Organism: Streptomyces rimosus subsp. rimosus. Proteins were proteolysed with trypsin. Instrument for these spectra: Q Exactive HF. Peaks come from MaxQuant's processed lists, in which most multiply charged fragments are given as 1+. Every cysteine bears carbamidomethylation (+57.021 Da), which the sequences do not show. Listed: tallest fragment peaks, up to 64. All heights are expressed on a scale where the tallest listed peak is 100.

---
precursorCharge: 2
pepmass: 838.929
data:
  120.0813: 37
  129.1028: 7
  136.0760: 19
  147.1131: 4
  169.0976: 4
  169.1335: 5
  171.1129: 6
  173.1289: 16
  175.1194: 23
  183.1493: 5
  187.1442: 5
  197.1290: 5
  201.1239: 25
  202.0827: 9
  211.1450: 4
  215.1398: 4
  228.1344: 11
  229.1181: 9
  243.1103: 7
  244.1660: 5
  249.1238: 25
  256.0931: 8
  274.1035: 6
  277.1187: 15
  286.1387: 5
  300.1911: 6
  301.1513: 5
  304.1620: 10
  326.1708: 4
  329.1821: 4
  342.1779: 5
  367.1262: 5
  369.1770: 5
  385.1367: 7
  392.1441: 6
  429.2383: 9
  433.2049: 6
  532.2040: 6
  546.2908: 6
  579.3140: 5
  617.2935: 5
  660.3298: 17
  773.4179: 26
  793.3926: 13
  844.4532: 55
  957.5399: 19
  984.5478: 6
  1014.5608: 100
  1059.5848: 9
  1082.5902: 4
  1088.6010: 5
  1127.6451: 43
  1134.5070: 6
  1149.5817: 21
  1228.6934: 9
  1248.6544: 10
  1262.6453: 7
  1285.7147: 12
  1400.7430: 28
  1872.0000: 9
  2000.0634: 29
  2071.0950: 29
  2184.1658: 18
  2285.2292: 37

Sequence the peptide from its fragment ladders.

From precursor m/z 838.929 and charge 2+, the neutral mass comes to 1675.843 Da.

y series from the C-terminal end, starting value H2O + H+ (19.018):
y1 175.1194: +156.1016 = R
y2 304.1620: +129.0426 = E
y3 433.2049: +129.0429 = E
y4 546.2908: +113.0859 = L/I
y5 660.3298: +114.0390 = N
y6 773.4179: +113.0881 = L/I
y7 844.4532: +71.0353 = A
y8 957.5399: +113.0867 = L/I
y9 1014.5608: +57.0209 = G
y10 1127.6451: +113.0843 = L/I
y11 1228.6934: +101.0483 = T
y12 1285.7147: +57.0213 = G
y13 1400.7430: +115.0283 = D
MH+ - last y ion: 276.11 = a gap, perhaps E + F

b ions read from the N-terminal end; the starting point is a proton (1.007):
b2 277.1187: +276.1114 = a gap, perhaps E + F
b3 392.1441: +115.0254 = D

From these steps alone: (276.1114 Da)DGTLGLALNLEER. L is written for L/I.

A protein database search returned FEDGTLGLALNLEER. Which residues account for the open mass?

276.1114 = FE (calculated 276.111)
The peptide's calculated mass is 1675.842 Da.

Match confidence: very high, 99%
Explained peaks: immonium F = 120.08, int LG = 171.11, y1 = 175.12, int TL-CO = 187.14, int TL-H2O = 197.13, int TL = 215.14, int LN = 228.13, a2 = 249.12, int DGT-H2O = 256.09, int DGT = 274.10, b2 = 277.12, y2 = 304.16, int GTLG = 329.18, b3 = 392.14, y3 = 433.20, b5-H2O = 532.20, y4 = 546.29, y5 = 660.33, y6 = 773.42, y7 = 844.45, y8 = 957.54, y9 = 1014.56, y10 = 1127.65, y11 = 1228.69, y12 = 1285.71, y13 = 1400.74